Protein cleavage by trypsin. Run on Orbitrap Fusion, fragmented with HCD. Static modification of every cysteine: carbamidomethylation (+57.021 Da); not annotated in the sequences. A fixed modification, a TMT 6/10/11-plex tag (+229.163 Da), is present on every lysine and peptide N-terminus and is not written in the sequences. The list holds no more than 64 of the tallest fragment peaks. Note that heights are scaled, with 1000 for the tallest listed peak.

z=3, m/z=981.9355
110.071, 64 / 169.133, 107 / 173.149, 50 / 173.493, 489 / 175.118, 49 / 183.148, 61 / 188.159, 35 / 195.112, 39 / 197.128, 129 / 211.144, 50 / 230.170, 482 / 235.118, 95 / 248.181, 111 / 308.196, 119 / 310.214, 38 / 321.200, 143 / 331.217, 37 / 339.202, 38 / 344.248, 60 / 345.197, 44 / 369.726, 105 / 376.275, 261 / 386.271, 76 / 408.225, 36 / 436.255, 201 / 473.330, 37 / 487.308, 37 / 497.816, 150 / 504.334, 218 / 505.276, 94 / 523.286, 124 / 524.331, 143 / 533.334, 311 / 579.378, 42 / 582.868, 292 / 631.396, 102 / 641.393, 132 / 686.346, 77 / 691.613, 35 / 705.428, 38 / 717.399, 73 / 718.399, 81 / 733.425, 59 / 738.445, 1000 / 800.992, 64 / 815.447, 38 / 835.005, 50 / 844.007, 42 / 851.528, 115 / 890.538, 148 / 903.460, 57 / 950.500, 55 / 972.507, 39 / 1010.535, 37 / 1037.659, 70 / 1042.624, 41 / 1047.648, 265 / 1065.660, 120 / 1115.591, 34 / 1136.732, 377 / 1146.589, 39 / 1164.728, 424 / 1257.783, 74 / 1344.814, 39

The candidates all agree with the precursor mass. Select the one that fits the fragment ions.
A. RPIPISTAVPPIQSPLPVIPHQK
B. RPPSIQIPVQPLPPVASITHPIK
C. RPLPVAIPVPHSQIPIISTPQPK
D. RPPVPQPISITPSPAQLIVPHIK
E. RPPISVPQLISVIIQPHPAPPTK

RPIPISTAVPPIQSPLPVIPHQK, candidate A. Counting the matched b and y ions gives 20 for A, 2 for B, 3 for C, 2 for D and 2 for E.

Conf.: 99%
Marked peaks: 110.071 [immonium H], 169.133 [VP-28 internal], 183.148 [PI-28 internal], 195.112 [PP internal], 197.128 [VP internal], 211.144 [PI internal], 230.170 [whole tag], 235.118 [PH internal], 308.196 [PIP internal], 310.214 [LPV internal], 321.200 [y3(2+)], 339.202 [PIQ internal], 369.726 [y4(2+)], 376.275 [y1], 386.271 [b1], 436.255 [PPIQ internal], 487.308 [y2-17], 497.816 [b7(2+)], 504.334 [y2], 523.286 [PPIQS internal], 524.331 [y7(2+)], 533.334 [b8(2+)], 579.378 [b3-17], 582.868 [b9(2+)], 631.396 [b10(2+)], 641.393 [y3], 738.445 [y4], 835.005 [b14-18(2+)], 844.007 [b14(2+)], 851.528 [y5], 890.538 [y14(2+)], 1037.659 [a8], 1047.648 [y7], 1065.660 [b8], 1136.732 [a9], 1164.728 [b9], 1257.783 [y9], 1344.814 [y10]